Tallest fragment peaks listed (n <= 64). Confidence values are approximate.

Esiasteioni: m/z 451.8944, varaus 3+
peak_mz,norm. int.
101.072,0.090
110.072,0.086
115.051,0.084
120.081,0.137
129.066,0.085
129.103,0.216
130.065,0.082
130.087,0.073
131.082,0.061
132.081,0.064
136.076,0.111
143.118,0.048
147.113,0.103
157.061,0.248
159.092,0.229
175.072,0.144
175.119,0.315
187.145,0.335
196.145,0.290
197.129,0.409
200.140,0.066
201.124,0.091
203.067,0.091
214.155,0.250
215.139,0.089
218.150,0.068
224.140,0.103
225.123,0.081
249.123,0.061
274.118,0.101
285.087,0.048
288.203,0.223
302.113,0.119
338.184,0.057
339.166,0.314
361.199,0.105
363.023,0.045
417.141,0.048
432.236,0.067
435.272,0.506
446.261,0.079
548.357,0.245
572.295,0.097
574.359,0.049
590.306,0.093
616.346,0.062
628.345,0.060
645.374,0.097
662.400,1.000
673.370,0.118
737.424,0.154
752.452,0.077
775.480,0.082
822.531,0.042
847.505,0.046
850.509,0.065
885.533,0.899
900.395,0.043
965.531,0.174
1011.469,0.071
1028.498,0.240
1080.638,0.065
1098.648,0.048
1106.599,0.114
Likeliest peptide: SDWDIYKDIAK, probability 90%
Modified residues: none
Chemical formula: C62H92N14O20
Precursor error: +0.1 ppm
Share of listed intensity explained: 18%
Cleavages seen: 8 of 10
Order not fixed by the main ion series: S1-D2, D8-I9
What each peak is: 159.09 (immonium W) | 129.10 (y1-H2O) | 965.53 (y8) | 737.42 (y6) | 175.07 (a2) | 136.08 (immonium Y) | 147.11 (y1) | 203.07 (b2) | 201.12 (y2-NH3) | 446.26 (y4) | 130.09 (y1-NH3) | 218.15 (y2) | 200.14 (y2-H2O) | 850.51 (y7) | 574.36 (y5)

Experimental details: Derived from Enterobacter cloacae. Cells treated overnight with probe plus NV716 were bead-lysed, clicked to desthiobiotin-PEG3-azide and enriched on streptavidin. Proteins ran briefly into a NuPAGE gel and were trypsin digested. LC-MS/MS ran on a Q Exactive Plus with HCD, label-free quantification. Sample conditions: strain: ATCC 23355; material: cell lysate; extract: streptavidin enrichment of click-labelled proteins. The proteins had been digested by trypsin. Analysis was carried out on Q Exactive Plus. Fragment m/z values are singly charged equivalents where a charge could be assigned, and as recorded otherwise.